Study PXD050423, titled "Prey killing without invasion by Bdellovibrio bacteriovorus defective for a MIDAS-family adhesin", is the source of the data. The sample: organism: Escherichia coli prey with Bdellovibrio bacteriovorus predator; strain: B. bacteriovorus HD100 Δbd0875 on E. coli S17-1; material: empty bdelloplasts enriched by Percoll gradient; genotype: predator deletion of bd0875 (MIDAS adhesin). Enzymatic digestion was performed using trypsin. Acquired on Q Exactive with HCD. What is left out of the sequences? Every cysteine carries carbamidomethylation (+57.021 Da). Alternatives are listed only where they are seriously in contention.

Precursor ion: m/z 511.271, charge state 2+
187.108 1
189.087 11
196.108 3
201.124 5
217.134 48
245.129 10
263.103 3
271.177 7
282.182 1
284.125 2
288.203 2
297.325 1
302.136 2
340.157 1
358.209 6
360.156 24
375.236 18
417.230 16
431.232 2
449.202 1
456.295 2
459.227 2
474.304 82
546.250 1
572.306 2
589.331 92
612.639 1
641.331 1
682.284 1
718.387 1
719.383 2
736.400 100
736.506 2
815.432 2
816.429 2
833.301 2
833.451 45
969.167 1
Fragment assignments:
m/z 288.203: y2 +IR
m/z 375.236: y3 +S
m/z 474.304: y4 +V
m/z 589.331: y5 +D
m/z 736.400: y6 +F
m/z 833.451: y7 +P
m/z 417.230: y7 2+
m/z 189.087: b2 +TS
m/z 271.177: y2-NH3
m/z 358.209: y3-NH3
m/z 456.295: y4-H2O
m/z 572.306: y5-NH3
m/z 718.387: y6-H2O
m/z 816.429: y7-NH3
m/z 187.108: internal VS
m/z 201.124: internal SI
m/z 217.134: internal PF-CO
m/z 245.129: internal PF
m/z 263.103: internal FD
m/z 284.125: internal DVS-H2O
m/z 302.136: internal DVS
m/z 360.156: internal PFD
m/z 449.202: internal FDVS
m/z 459.227: internal PFDV
Matches:
#1 TSPFDVSIR (secure)
Monoisotopic mass: 1020.5240 Da; Precursor neutral mass: 1020.527 Da; Residues whose order the peaks leave open: T1-S2, I8-R9